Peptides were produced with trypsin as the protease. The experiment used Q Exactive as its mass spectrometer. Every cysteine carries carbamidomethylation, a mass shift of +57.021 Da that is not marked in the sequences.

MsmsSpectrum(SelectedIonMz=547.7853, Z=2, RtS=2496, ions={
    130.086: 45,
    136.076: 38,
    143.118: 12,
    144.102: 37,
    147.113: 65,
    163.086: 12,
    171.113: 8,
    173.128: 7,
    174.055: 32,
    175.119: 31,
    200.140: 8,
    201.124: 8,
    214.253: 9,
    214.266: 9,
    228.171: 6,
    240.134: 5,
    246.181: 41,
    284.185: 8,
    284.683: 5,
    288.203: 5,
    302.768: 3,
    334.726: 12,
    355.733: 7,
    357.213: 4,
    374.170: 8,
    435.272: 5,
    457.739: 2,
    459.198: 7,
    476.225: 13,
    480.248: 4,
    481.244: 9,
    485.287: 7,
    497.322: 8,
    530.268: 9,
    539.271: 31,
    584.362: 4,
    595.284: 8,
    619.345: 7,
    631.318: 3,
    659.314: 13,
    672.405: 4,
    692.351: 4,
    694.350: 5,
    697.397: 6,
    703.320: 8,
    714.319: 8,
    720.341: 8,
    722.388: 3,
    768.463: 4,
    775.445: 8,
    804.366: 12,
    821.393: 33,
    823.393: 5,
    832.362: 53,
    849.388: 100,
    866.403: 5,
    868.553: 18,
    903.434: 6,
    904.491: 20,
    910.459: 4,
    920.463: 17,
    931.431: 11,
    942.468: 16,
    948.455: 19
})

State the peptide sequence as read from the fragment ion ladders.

The uncharged mass of the precursor at m/z 547.7853 (2+) is 1093.556 Da.

y series from the C-terminal end, starting value H2O + H+ (19.018):
y1 147.113: +128.095 = K
y2 246.181: +99.068 = V
y ion 619.345: +373.164 = residues left unassigned
y ion 775.445: +156.100 = R
y ion 904.491: +129.046 = E
From the last y ion up to MH+: 190.07 = W(+3.99)

Stepping through the b ions from the N-terminus, beginning from a proton (1.007):
b ion 476.225: +475.218 = residues left unassigned
b ion 720.341: +244.116 = possibly F + P, or L/I + M
b ion 849.388: +129.047 = E
b ion 948.455: +99.067 = V
Taking water and the last b ion from MH+ leaves 128.10 = K

What the steps support is W(kyn)ER(244.116 Da)EVK; they leave the rest open.

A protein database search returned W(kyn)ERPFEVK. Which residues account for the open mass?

PF accounts for the 244.116 gap (calc. 244.121).
Total: 1093.556 Da calculated, 1093.556 Da from the precursor.

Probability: 0.90
Annotated peaks: 147.113 = y1 +K, 246.181 = y2 +V, 619.345 = y5 +PFE, 775.445 = y6 +R, 904.491 = y7 +E, 476.225 = b3 +W(kyn)ER, 720.341 = b5 +PF, 849.388 = b6 +E, 948.455 = b7 +V, 130.086 = y1-NH3, 228.171 = y2-H2O, 357.213 = y3-H2O, 459.198 = b3-NH3, 703.320 = b5-NH3, 832.362 = b6-NH3, 931.431 = b7-NH3, 163.086 = a1, 692.351 = a5, 821.393 = a6, 920.463 = a7, 539.271 = precursor-NH3^2, 374.170 = int PFE, 530.268 = int ERPF